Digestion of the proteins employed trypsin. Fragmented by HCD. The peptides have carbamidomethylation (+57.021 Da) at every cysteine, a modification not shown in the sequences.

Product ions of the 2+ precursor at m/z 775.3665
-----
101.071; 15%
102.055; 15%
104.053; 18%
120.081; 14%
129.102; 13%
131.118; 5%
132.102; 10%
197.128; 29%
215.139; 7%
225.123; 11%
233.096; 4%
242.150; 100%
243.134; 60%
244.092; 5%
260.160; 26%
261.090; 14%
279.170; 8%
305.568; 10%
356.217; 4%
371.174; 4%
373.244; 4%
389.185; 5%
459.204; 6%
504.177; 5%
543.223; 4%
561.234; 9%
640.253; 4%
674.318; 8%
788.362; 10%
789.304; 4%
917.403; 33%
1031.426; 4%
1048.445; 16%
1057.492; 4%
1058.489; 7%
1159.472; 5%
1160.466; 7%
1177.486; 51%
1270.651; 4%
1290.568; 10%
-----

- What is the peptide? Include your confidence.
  {"KMEGDLNEMEIQL": "99%"}

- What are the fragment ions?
  * 132.102 = y1
* 260.160 = y2
* 373.244 = y3
* 389.185 = b3
* 561.234 = b5
* 674.318 = b6
* 788.362 = b7
* 917.403 = b8
* 459.204 = b8 2+
* 1048.445 = b9
* 1177.486 = b10
* 1290.568 = b11
* 242.150 = y2-H2O
* 243.134 = y2-NH3
* 356.217 = y3-NH3
* 371.174 = b3-H2O
* 543.223 = b5-H2O
* 1031.426 = b9-NH3
* 1159.472 = b10-H2O
* 1160.466 = b10-NH3
* 233.096 = int(ME-CO)
* 244.092 = int(NE)
* 261.090 = int(ME)
* 504.177 = int(NEME)
* 101.071 = immonium Q
* 102.055 = immonium E
* 104.053 = immonium M

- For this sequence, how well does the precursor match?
  Expected m/z 775.3655; deviation +1.3 ppm.

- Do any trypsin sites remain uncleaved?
  1, namely after K1.

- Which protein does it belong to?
  Myosin-2 (Myh2, G3UW82), residues 1624 to 1636; it is shared, with other genes numbering 7.